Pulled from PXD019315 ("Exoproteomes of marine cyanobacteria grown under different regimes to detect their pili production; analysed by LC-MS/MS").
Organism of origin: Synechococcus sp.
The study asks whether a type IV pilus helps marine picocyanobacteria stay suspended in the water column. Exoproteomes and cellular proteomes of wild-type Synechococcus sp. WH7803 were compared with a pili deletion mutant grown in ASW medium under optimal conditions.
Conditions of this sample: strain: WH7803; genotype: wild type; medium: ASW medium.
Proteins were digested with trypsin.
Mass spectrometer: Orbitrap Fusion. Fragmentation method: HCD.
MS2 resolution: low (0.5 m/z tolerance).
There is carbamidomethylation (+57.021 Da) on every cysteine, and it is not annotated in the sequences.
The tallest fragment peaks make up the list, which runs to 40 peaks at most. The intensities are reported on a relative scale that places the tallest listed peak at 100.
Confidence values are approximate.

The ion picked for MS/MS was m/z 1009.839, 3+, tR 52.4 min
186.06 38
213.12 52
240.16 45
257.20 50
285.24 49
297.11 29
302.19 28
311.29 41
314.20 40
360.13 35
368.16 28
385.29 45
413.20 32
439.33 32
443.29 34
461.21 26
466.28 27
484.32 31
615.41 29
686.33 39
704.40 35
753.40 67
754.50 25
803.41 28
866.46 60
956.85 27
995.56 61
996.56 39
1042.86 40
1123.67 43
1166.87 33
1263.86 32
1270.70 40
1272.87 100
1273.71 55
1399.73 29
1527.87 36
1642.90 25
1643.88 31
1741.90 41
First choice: VGQQAPDFTATAVVDQEFKEISLSQYR
ID confidence: 0.99
Modified residues: none
Formula: C134H207N35O45
Monoisotopic mass: 3026.4985 Da
Explained intensity: 59%
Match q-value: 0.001
Source protein: thioredoxin-dependent peroxiredoxin (C7K08_03905, A0A2P7EG59)
Measured neutral mass: 3026.495 Da
Peak assignments:
257.20	a3
285.24	b3
385.29	a4
413.20	b4
466.28	y3
484.32	b5
753.40	y6
754.50	y6 isotope
866.46	y7
956.85	y16++
995.56	y8
996.56	y8 isotope
1042.86	y18++
1123.67	y9
1166.87	y20++
1270.70	y10
1272.87	y22++
1399.73	y11
1527.87	y12
1642.90	y13
1643.88	y13 isotope
1741.90	y14